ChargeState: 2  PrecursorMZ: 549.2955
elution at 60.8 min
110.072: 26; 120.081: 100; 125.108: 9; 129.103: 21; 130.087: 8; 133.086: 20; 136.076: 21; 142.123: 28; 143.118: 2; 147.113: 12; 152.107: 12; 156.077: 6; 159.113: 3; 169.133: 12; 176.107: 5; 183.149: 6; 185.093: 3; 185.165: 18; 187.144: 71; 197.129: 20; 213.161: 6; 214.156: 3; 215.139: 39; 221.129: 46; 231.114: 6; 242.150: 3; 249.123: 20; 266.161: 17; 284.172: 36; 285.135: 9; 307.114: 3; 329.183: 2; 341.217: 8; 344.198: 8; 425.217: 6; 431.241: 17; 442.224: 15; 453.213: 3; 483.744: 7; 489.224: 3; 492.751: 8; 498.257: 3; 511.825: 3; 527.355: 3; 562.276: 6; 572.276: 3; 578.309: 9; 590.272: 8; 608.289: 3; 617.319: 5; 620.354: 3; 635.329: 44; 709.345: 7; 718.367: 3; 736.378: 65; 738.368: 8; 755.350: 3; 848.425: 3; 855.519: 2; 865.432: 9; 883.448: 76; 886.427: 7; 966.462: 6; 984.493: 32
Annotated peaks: 110.072 immonium H, 120.081 immonium F, 129.103 y1-18, 130.087 y1-17, 147.113 y1, 187.144 a2, 197.129 b2-18, 215.139 b2, 221.129 int TF-28, 231.114 int TF-18, 249.123 int TF, 266.161 y2-18, 284.172 y2, 285.135 int FH, 344.198 b3-18, 431.241 y3, 442.224 y7^2, 453.213 int FTGF, 483.744 y8-18^2, 489.224 int GFFH, 492.751 y8^2, 578.309 y4, 635.329 y5, 718.367 y6-18, 736.378 y6, 865.432 y7-18, 883.448 y7, 984.493 y8
Peptide: LTFTGFFHK
How sure: 99%
PTMs: none; Formula: C55H76N12O12; Theoretical neutral mass: 1096.5706 Da; Precursor error: +5.4 ppm; Explained intensity: 75%; From protein: Polycomb protein SUZ12 (SUZ12, Q15022); Protein positions: 159-167; Residues whose order the peaks leave open: none

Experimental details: The sample was taken from Homo sapiens. HLA class I complexes immunoaffinity purified from cells, peptides eluted; some samples SILAC labelled or SCX fractionated; LC-MS/MS on Q Exactive. Sample conditions: strain: SUP-B15; material: cells; extract: HLA class I bound peptides (immunoprecipitation); method: Q Exactive. Dissociation method: HCD.